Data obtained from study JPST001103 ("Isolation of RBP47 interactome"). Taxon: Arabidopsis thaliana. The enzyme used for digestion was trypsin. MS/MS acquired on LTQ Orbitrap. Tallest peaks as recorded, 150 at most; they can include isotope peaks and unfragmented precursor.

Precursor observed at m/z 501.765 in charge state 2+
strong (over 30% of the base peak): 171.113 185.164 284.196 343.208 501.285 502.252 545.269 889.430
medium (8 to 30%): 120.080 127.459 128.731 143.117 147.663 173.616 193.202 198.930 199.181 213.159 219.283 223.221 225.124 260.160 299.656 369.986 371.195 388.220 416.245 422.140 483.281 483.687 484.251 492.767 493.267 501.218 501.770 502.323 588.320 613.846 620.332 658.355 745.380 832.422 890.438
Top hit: LGSSLSDPAR (very high, 99%)
PTMs: none
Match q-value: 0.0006
Measured neutral mass: 1001.515 Da
Order not fixed by the main ion series: S6-D7, P8-R10
Matched peaks:
mz,ion
143.117,a2
171.113,b2
343.208,y3
492.767,precursor-H2O^2
493.267,precursor-H2O^2 13C
545.269,y5
658.355,y6
745.380,y7
832.422,y8
889.430,y9
890.438,y9 13C